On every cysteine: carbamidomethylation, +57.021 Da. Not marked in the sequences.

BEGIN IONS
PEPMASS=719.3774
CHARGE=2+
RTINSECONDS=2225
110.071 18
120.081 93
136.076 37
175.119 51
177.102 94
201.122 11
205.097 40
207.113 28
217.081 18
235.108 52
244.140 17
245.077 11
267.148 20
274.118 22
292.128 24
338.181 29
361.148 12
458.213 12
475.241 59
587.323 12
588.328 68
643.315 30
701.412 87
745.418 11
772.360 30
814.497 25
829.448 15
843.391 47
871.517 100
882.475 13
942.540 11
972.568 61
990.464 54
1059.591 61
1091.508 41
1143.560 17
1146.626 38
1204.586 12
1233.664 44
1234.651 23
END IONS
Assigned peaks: y1 +R 175.119, y2 +Y 338.181, y3 +H 475.241, y4 +I 588.328, y5 +I 701.412, y6 +L 814.497, y7 +G 871.517, y8 +T 972.568, y9 +S 1059.591, y10 +S 1146.626, y11 +S 1233.664, b2 +GF 205.097, b3 +S 292.128, y3-17 458.213, b3-18 274.118, b4-18 361.148, a2 177.102, internal FS-28 207.113, internal FS 235.108, H immonium 110.071, F immonium 120.081, Y immonium 136.076
Sequences that fit: {"GFSSSTGLIIHYR": "99%"}
Modified residues: none
Elemental formula: C65H100N18O19
Calculated mass: 1436.7412 Da
Mass error: -0.7 ppm
Measured neutral mass: 1436.740 Da

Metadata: Experimental condition: run type: standard. The data were collected using HCD fragmentation. Sample: chemically synthesised peptides.